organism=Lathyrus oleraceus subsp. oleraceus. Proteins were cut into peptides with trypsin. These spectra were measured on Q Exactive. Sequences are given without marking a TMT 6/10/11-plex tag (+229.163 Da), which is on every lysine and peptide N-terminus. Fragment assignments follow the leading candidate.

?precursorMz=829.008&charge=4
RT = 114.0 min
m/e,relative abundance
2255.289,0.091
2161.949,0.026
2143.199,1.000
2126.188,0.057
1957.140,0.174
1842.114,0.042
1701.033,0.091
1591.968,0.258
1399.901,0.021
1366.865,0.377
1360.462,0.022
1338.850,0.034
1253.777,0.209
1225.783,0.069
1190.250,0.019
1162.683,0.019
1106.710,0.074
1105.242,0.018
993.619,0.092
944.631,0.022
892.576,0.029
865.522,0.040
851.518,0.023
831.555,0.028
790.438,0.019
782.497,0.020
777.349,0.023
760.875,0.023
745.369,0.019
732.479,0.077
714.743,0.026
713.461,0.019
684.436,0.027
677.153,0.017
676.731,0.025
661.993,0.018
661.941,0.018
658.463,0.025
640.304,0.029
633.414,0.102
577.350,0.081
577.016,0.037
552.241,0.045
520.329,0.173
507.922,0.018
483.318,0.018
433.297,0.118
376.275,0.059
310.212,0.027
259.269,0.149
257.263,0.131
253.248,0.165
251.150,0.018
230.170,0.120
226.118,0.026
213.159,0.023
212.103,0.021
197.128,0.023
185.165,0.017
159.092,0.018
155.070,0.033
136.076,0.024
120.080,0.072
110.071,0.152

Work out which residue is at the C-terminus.
The residue is lysine (K).

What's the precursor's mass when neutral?
The expression (m/z − 1.00728) × 4 evaluates to 3312.003 Da.

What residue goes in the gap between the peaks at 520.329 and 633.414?
The peaks are 113.085 apart, matching leucine or isoleucine (L/I) with residue mass 113.084.

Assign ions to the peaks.
376.275 (y1 +K); 433.297 (y2 +G); 520.329 (y3 +S); 633.414 (y4 +L); 732.479 (y5 +V); 831.555 (y6 +V); 944.631 (y7 +L); 658.463 (b2 +AK); 892.576 (b4 +PH); 993.619 (b5 +T); 1106.710 (b6 +I); 1253.777 (b7 +F); 1366.865 (b8 +L); 1591.968 (b10 +PQ); 577.016 (b11^3+ +H); 1842.114 (b12 +I); 1957.140 (b13 +D); 676.731 (b14^3+ +A); 2143.199 (b15 +D); 1338.850 (y11-18); 2126.188 (b15-17); 1225.783 (a7); 185.165 (internal-LV-28); 213.159 (internal-LV); 226.118 (internal-PQ); 251.150 (internal-HI); 110.071 (immonium H); 120.080 (immonium F); 230.170 (tag ion)

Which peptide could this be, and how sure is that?
AKPHTIFLPQHIDADLILVVLSGK
Reliability: very high
Alternatives: nothing close

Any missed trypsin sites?
Missed cleavages: none.